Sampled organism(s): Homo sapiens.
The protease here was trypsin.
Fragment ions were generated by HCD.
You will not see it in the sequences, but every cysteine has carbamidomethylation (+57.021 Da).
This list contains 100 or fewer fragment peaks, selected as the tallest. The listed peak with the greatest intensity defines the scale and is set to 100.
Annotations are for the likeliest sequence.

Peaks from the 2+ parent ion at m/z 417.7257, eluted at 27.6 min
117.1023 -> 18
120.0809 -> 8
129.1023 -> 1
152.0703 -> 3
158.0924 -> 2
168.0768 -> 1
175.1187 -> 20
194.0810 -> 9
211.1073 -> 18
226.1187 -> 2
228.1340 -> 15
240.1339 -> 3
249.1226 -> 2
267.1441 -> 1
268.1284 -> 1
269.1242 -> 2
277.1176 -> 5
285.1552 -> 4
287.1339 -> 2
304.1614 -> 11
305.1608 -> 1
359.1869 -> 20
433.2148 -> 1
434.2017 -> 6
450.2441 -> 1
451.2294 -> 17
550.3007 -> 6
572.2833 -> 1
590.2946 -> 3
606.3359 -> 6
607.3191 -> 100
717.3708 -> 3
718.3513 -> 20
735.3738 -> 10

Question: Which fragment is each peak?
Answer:
y1 +R 175.1187
y2 +Q[Deamidated] 304.1614
y3 +F 451.2294
y4 +V 550.3007
y5 +G 607.3191
y6 +Q 735.3738
b2 +VQ 228.1340
b3 +G 285.1552
y1-NH3 158.0924
y2-NH3 287.1339
y3-NH3 434.2017
y5-NH3 590.2946
y6-NH3 718.3513
b2-NH3 211.1073
b3-H2O 267.1441
b3-NH3 268.1284
internal FQ[Deamidated]-CO 249.1226
internal FQ[Deamidated] 277.1176
immonium F 120.0809

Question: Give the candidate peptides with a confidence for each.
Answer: VQGVFQ[Deamidated]R
Posterior probability: 99%

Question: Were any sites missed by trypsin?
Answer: It has none.

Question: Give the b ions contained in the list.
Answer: b2 and b3.

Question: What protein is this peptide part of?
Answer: U3 small nucleolar RNA-associated protein 6 homolog (UTP6, Q9NYH9), residues 92 to 98.

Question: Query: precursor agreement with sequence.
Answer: The m/z should be 417.7271 in theory, so the error is -3.2 ppm.